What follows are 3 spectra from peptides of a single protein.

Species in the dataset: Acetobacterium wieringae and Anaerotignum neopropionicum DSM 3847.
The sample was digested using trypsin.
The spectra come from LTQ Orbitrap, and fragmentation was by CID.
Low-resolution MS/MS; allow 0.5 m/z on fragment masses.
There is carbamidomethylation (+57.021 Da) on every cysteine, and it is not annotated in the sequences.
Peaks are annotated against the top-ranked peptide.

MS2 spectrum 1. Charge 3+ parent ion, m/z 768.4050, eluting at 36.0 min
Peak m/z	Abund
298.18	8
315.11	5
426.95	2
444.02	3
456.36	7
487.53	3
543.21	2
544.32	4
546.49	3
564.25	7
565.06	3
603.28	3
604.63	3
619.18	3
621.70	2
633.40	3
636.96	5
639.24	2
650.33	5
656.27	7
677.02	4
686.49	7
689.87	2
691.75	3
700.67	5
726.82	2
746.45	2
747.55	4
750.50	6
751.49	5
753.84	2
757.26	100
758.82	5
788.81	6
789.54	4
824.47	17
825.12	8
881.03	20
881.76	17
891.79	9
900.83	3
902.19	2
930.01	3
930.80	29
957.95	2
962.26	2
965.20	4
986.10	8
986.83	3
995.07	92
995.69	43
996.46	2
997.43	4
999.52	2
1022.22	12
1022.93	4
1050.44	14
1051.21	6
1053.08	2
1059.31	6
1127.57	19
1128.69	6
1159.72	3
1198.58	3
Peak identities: y18 2+ = 995.07; y17 2+ = 930.80; y16 2+ = 881.03; y10 = 1127.57; y15 2+ = 824.47; y19-H2O 2+ or y19-NH3 2+ = 1050.44; b5 = 656.27; y10 2+ = 564.25; y10 M+1 = 1128.69; b2 = 315.11; y12 2+ = 650.33; y11 = 1198.58; b3 = 444.02; b4 = 543.21; b5-NH3 = 639.24
Possible identities:
- WQEVLANYTAPELDADIKVK, 99%

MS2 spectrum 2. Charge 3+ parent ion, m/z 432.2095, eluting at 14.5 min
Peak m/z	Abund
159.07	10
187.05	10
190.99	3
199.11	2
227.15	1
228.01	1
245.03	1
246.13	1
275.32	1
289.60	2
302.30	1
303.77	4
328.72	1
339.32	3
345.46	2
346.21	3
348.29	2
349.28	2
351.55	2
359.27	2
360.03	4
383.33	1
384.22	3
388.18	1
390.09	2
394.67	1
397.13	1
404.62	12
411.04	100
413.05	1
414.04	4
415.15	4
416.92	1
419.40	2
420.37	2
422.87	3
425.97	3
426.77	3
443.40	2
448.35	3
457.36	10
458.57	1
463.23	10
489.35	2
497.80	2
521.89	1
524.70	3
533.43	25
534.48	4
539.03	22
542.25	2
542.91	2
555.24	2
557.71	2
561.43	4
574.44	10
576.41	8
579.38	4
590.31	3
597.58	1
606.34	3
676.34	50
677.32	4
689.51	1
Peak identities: y9 2+ = 539.03; y7-H2O 2+ = 404.62; y10 2+ = 574.44; y4 = 463.23; y8 2+ = 457.36; y5 = 576.41; b5 2+ = 303.77; a2 = 190.99; b5 = 606.34; y3 = 349.28
Possible identities:
- M[Oxidation]AYSHIINSDK, 99%

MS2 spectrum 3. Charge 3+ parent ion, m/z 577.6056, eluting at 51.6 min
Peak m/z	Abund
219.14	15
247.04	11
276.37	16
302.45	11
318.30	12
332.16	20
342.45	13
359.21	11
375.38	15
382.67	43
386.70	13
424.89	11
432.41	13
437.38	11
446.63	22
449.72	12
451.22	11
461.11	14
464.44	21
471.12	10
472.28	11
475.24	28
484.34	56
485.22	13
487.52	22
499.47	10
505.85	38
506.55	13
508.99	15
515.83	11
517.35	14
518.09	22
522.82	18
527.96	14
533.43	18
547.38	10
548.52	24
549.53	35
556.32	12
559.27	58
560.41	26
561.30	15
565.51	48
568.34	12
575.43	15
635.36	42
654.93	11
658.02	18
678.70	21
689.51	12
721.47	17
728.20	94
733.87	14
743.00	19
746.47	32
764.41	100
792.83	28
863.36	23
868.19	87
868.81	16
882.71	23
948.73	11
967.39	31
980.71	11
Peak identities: y6 = 764.41; b12 2+ = 728.20; b7 = 868.19; b8 2+ = 484.34; y6 2+ = 382.67; y5 = 635.36; y8 2+ = 505.85; b8 = 967.39; b13 2+ = 792.83; y7 = 863.36; b11 2+ = 678.70; y12 2+ = 743.00; b6 = 721.47; a2 = 219.14; y7 2+ = 432.41; y5 2+ = 318.30; b2 = 247.04
Possible identities:
- VFFDPDFVEEMVEK, 99%

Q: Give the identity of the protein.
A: Methyltransferase (mtgB, A0A5D0WHW4, Acetobacterium wieringae).

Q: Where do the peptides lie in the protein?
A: VFFDPDFVEEMVEK (52-65), MAYSHIINSDK (149-159), WQEVLANYTAPELDADIKVK (443-462).

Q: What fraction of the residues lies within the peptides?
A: 45 of its 476 residues (9%).